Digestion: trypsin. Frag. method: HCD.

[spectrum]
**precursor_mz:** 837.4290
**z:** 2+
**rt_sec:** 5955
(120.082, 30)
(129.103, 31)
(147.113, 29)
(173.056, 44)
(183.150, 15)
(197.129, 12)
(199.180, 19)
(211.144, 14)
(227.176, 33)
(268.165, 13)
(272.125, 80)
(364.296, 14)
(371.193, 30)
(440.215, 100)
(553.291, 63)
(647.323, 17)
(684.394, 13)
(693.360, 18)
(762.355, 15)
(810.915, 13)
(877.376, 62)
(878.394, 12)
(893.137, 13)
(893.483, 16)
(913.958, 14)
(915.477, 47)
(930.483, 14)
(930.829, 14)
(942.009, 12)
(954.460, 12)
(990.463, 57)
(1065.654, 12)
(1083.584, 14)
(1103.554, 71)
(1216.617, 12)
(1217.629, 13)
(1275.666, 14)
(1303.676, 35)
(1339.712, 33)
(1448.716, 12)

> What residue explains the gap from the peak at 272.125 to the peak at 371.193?
With a residue mass of 99.068, valine (V) matches the gap of 99.068.

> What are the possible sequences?
[+43.0058]-EVVSLLLDDEELEK - 0.99

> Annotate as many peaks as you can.
147.113 = y1, 647.323 = y5, 762.355 = y6, 877.376 = y7, 990.463 = y8, 1103.554 = y9, 1303.676 = y11, 173.056 = b1, 272.125 = b2, 371.193 = b3, 684.394 = b6, 129.103 = y1-H2O, 693.360 = y12-NH3^2+, 440.215 = b4-H2O, 199.180 = LL-CO internal, 227.176 = LL internal

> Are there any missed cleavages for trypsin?
No missed cleavages.